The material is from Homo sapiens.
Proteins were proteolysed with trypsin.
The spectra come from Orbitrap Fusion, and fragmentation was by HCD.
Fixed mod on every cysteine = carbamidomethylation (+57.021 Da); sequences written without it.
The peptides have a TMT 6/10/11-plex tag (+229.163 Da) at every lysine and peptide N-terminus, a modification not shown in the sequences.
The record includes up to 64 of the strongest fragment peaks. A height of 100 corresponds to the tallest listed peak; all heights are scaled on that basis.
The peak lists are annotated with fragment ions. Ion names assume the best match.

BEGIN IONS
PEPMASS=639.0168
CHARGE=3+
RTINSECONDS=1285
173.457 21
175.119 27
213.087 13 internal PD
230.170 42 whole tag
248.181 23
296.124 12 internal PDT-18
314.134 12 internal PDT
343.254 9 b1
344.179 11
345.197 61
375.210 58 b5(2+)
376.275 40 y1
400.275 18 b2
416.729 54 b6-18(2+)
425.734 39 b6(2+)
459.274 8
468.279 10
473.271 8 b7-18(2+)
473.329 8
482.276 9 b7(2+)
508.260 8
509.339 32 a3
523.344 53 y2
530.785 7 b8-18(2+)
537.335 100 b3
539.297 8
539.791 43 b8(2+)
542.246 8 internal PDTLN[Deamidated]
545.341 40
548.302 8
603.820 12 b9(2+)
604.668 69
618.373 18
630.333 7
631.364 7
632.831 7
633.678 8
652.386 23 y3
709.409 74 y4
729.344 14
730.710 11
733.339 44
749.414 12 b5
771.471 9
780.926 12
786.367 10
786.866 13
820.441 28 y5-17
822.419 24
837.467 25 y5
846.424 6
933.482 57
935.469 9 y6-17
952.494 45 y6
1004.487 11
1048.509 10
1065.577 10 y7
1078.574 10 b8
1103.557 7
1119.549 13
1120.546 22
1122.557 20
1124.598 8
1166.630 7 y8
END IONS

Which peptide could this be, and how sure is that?
LGHPDTLN[Deamidated]QGEFK (very strong)